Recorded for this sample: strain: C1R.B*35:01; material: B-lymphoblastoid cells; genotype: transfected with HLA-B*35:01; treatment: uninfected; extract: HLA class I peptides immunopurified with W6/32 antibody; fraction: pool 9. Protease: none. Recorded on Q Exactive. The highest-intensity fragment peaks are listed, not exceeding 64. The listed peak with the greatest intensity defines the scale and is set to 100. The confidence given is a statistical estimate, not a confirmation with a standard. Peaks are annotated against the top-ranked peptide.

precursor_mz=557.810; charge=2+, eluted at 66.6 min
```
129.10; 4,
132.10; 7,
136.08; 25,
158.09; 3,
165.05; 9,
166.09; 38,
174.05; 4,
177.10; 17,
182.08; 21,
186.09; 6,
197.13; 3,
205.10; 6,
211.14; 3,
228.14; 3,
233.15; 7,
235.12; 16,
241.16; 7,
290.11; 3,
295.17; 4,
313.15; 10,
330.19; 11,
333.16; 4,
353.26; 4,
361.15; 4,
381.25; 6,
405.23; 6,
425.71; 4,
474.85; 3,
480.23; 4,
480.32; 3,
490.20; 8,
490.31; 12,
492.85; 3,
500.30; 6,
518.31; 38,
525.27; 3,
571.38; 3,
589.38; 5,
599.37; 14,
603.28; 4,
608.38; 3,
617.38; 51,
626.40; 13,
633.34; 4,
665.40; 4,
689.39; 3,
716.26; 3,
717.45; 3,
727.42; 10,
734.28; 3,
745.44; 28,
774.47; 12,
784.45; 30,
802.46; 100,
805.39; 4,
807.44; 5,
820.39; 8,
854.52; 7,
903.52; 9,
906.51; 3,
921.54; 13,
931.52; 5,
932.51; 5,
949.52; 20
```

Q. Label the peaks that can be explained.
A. 166.09 y1 +F; 313.15 y2 +F; 235.12 b2 +HP; 405.23 b4 +LG; 518.31 b5 +I; 617.38 b6 +V; 745.44 b7 +Q; 802.46 b8 +G; 949.52 b9 +F; 480.23 y4-H2O; 330.19 b3-H2O; 500.30 b5-H2O; 599.37 b6-H2O; 727.42 b7-H2O; 784.45 b8-H2O; 931.52 b9-H2O; 932.51 b9-NH3; 490.31 a5; 589.38 a6; 717.45 a7; 774.47 a8; 158.09 int(QG-CO); 177.10 int(GF-CO); 186.09 int(QG); 205.10 int(GF); 211.14 int(PL); 228.14 int(VQ); 333.16 int(QGF); 381.25 int(PLGI); 480.32 int(PLGIV); 608.38 int(PLGIVQ)

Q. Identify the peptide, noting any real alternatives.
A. HPLGIVQGFF
Assignment confidence: very strong

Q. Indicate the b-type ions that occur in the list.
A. b2, b4, b5, b6, b7, b8 and b9.

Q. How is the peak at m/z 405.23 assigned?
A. What appears at m/z 405.23 is b4, namely the first 4 residues (HPLG), charge 1+.

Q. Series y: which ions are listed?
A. y1 and y2.

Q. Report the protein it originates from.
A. Mini-chromosome maintenance complex-binding protein (MCMBP, Q9BTE3), residues 10 to 19.